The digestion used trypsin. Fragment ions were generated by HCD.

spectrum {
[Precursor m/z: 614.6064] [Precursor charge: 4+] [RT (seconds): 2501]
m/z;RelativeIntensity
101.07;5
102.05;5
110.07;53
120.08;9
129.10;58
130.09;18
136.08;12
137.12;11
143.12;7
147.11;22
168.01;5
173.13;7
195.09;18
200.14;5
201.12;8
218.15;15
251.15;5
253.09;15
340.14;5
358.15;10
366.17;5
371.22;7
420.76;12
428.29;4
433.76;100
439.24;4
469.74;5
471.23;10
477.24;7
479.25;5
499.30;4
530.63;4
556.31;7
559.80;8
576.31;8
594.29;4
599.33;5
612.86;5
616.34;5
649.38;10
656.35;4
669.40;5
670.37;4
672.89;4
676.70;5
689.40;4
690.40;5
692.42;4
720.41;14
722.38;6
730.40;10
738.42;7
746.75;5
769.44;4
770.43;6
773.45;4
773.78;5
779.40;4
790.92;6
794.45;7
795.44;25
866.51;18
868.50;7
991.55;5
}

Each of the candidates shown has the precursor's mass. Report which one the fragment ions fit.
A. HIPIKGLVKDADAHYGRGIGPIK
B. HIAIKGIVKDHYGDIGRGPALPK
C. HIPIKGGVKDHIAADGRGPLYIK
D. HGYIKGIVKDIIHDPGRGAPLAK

D; HGYIKGIVKDIIHDPGRGAPLAK. In terms of matched b and y ions, the counts are 4 for A, 6 for B, 4 for C and 26 for D.

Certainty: strong
Ion assignments:
147.11	y1
218.15	y2
428.29	y4
866.51	y9
433.76	y9++
559.80	y11++
616.34	y12++
672.89	y13++
730.40	y14++
794.45	y15++
773.45	y22+++
195.09	b2
358.15	b3
471.23	b4
599.33	b5
656.35	b6
769.44	b7
868.50	b8
556.31	b10++
612.86	b11++
669.40	b12++
795.44	b14++
530.63	b14+++
676.70	b19+++
746.75	b21+++
770.43	b22+++
129.10	y1-H2O
130.09	y1-NH3
200.14	y2-H2O
201.12	y2-NH3
340.14	b3-H2O
251.15	int(IH)
253.09	int(HD)
366.17	int(IHD)
439.24	int(PGRGA)
110.07	imm(H)
136.08	imm(Y)